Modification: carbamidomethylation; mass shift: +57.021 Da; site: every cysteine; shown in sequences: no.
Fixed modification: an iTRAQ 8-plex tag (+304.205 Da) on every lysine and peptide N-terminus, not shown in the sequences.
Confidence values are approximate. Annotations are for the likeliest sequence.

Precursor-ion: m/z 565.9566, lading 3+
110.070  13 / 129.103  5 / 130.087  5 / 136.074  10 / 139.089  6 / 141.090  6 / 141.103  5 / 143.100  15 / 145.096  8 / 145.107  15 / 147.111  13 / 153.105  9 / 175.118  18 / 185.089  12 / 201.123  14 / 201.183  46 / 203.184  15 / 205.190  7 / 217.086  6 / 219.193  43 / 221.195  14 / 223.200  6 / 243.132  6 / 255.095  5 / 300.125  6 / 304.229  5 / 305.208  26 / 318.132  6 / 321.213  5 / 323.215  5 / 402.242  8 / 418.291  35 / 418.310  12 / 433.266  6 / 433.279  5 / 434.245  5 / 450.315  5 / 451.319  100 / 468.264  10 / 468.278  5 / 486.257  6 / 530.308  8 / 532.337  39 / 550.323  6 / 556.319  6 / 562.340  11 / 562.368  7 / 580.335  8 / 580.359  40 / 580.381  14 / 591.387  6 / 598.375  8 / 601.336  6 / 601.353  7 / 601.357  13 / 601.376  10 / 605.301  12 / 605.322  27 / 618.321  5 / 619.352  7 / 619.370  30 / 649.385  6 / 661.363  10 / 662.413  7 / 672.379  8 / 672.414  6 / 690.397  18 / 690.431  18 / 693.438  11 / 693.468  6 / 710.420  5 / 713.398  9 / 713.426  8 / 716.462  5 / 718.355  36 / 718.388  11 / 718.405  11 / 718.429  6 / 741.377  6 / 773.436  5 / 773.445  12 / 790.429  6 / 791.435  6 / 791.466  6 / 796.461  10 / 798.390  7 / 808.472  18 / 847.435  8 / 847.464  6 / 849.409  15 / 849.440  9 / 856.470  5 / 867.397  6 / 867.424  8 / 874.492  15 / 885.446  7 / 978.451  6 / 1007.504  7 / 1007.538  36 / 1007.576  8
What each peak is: y1 +R = 175.118, y3 +VQ = 402.242, y4 +Q = 530.308, y6 +GM = 718.355, y7 +M = 849.409, y8 +E = 978.451, b1 +Q = 433.266, b3 +GD = 605.322, b4 +I = 718.405, b5 +E = 847.435
Peptide candidates:
* QGDIEMGMQVQR: 90%
PTMs: only the fixed ones
Elemental formula: C62[13C]7H118N21[15N]O23S2
Calculated monoisotopic mass: 1694.8387 Da
Share of listed intensity explained: 12%
Bonds covered: 8 of 11
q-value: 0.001
Neutral mass: 1694.848 Da

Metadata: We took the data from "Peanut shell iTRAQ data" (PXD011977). The sample under study is from Arachis hypogaea. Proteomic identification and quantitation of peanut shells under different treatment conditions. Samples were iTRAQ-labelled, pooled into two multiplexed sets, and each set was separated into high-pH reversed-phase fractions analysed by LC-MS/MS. The sample: run type: fraction series; material: shell; extract: high-pH reversed-phase peptide fraction; itraq channels: mixed treatment conditions. The digestion used trypsin. Spectrometer: TripleTOF 5600.